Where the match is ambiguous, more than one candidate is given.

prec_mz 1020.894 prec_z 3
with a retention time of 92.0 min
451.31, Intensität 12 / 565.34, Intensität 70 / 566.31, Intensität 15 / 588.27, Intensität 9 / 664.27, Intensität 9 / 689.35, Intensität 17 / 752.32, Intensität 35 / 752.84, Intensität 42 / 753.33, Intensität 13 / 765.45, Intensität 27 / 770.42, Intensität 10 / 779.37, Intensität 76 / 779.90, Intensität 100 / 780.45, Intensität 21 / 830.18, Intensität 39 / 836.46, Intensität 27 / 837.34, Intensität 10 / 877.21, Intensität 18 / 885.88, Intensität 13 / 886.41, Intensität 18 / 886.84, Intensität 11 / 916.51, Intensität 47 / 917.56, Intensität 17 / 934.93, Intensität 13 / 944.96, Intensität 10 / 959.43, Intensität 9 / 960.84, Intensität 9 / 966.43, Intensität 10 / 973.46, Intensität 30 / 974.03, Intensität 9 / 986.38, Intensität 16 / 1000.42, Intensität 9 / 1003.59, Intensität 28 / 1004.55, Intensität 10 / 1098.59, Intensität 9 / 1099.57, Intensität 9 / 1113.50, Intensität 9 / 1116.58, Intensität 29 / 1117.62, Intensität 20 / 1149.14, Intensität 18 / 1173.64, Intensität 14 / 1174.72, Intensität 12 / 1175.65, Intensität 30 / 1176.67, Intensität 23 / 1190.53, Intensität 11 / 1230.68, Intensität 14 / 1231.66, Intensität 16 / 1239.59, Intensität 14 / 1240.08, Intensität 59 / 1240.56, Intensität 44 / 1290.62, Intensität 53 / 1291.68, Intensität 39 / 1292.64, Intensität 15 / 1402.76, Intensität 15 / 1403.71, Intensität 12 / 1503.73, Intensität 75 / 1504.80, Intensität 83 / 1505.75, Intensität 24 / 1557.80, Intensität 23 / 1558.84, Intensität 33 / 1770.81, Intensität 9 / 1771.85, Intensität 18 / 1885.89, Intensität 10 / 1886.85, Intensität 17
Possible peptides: {"(tmtpro)-ADVVNLSLGGGDTPGIDPLEATVNK(tmtpro)": "99%"}
Formula: C121[13C]14H224N30[15N]4O45; Matched intensity: 67%; Bond coverage: 16 of 24; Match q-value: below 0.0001; From protein: Peptidase S8/S53 domain-containing protein (KY5_3092, A0A291Q8I4); Residues: 331-355; Order not fixed by the main ion series: A1-V4, N5-L6, G11-D12, P14-G15, P18-E20
Explained peaks:
451.31, Intensität 12 "y1" / 565.34, Intensität 70 "y2" / 566.31, Intensität 15 "y2 isotope" / 588.27, Intensität 9 "y8++" / 664.27, Intensität 9 "y3" / 689.35, Intensität 17 "b4" / 752.32, Intensität 35 "?" / 752.84, Intensität 42 "b13++" / 753.33, Intensität 13 "?" / 765.45, Intensität 27 "y4" / 770.42, Intensität 10 "y12-H2O++" / 779.37, Intensität 76 "?" / 779.90, Intensität 100 "y12++" / 780.45, Intensität 21 "?" / 830.18, Intensität 39 "y13++" / 836.46, Intensität 27 "y5" / 837.34, Intensität 10 "y5 isotope" / 877.21, Intensität 18 "?" / 885.88, Intensität 13 "?" / 886.41, Intensität 18 "b16++" / 886.84, Intensität 11 "?" / 916.51, Intensität 47 "b6" / 917.56, Intensität 17 "b6 isotope" / 934.93, Intensität 13 "?" / 944.96, Intensität 10 "y16++" / 959.43, Intensität 9 "?" / 960.84, Intensität 9 "?" / 966.43, Intensität 10 "?" / 973.46, Intensität 30 "y17++" / 974.03, Intensität 9 "?" / 986.38, Intensität 16 "?" / 1000.42, Intensität 9 "?" / 1003.59, Intensität 28 "b7" / 1004.55, Intensität 10 "b7 isotope" / 1098.59, Intensität 9 "b8-H2O" / 1099.57, Intensität 9 "?" / 1113.50, Intensität 9 "b20++" / 1116.58, Intensität 29 "b8" / 1117.62, Intensität 20 "b8 isotope" / 1149.14, Intensität 18 "?" / 1173.64, Intensität 14 "b9" / 1174.72, Intensität 12 "b9 isotope" / 1175.65, Intensität 30 "y8" / 1176.67, Intensität 23 "y8 isotope" / 1190.53, Intensität 11 "?" / 1230.68, Intensität 14 "b10" / 1231.66, Intensität 16 "?" / 1239.59, Intensität 14 "b23-H2O++" / 1240.08, Intensität 59 "?" / 1240.56, Intensität 44 "?" / 1290.62, Intensität 53 "y9" / 1291.68, Intensität 39 "y9 isotope" / 1292.64, Intensität 15 "?" / 1402.76, Intensität 15 "b12" / 1403.71, Intensität 12 "y10" / 1503.73, Intensität 75 "b13" / 1504.80, Intensität 83 "b13 isotope" / 1505.75, Intensität 24 "?" / 1557.80, Intensität 23 "y12" / 1558.84, Intensität 33 "?" / 1770.81, Intensität 9 "b16" / 1771.85, Intensität 18 "?" / 1885.89, Intensität 10 "b17" / 1886.85, Intensität 17 "?"

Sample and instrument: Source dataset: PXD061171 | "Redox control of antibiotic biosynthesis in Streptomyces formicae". This sample is of Streptomyces formicae origin. Protease for the digest: trypsin. Instrument: Orbitrap Eclipse; fragmentation: CID. MS2 resolution: low (0.5 m/z tolerance).